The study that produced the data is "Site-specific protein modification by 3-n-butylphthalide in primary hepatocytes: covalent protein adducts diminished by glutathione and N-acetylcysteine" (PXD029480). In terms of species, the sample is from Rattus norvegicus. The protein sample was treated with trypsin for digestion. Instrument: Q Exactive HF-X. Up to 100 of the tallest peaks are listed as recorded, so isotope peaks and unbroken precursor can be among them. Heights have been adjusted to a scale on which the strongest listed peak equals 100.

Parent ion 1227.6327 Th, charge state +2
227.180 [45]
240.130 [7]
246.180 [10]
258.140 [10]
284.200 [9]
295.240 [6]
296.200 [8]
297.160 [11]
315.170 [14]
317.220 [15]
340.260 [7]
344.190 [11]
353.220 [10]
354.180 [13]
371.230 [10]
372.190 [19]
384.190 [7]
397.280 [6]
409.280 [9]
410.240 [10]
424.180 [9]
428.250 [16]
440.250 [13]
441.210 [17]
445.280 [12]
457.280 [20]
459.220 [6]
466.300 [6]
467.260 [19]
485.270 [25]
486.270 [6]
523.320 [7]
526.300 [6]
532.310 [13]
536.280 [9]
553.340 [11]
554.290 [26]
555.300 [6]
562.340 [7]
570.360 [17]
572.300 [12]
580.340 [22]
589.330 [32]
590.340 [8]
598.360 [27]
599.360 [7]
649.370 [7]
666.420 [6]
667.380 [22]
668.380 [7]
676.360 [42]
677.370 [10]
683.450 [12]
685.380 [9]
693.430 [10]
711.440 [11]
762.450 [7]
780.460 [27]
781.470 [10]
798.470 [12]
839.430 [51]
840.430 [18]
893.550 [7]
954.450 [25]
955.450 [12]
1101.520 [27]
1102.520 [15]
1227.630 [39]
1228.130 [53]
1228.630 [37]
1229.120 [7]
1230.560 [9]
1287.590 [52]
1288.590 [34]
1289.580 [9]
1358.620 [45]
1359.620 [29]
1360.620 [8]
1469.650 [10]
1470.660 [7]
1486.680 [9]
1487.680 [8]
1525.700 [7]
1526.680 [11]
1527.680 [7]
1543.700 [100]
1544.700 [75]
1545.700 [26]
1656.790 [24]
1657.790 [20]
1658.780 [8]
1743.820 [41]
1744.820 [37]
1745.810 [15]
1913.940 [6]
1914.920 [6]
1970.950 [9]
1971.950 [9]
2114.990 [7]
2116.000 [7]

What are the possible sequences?
LILGSGGLSIGQAGEFDYSGSQAVK
Probability correct: 99%

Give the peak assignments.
{"1543.700": "y15", "1544.700": "y15+i", "1228.130": "prec²⁺+i", "1287.590": "y12", "839.430": "y8", "1358.620": "y13", "676.360": "y7", "1743.820": "y17", "1227.630": "prec²⁺", "1228.630": "prec²⁺+2i", "1744.820": "y17+i", "1288.590": "y12+i", "589.330": "y6", "1359.620": "y13+i", "1101.520": "y10", "780.460": "b9-H2O", "598.360": "b7", "1545.700": "y15+2i", "954.450": "y9", "1656.790": "y16", "580.340": "b7-H2O", "1657.790": "y16+i", "840.430": "y8+i", "570.360": "a7", "428.250": "y4-NH3", "317.220": "y3", "1102.520": "y10+i", "1745.810": "y17+2i", "532.310": "y5", "683.450": "a8", "955.450": "y9+i", "798.470": "b9", "572.300": "y6-NH3", "445.280": "y4", "711.440": "b8", "1526.680": "y15-NH3", "781.470": "b9-H2O+i", "1469.650": "y14-NH3", "246.180": "y2", "371.230": "ILGS internal", "693.430": "b8-H2O", "1971.950": "y20+i", "1230.560": "y11", "1486.680": "y14", "1970.950": "y20", "1487.680": "y14+i", "1658.780": "y16+2i", "1360.620": "y13+2i", "1470.660": "y14-NH3+i", "2116.000": "y22+i", "340.260": "b3", "893.550": "b10-H2O", "523.320": "b6-H2O", "599.360": "b7+i", "2114.990": "y22", "1525.700": "y15-H2O", "1527.680": "y15-NH3+i", "1913.940": "y19", "466.300": "b5-H2O", "397.280": "b4"}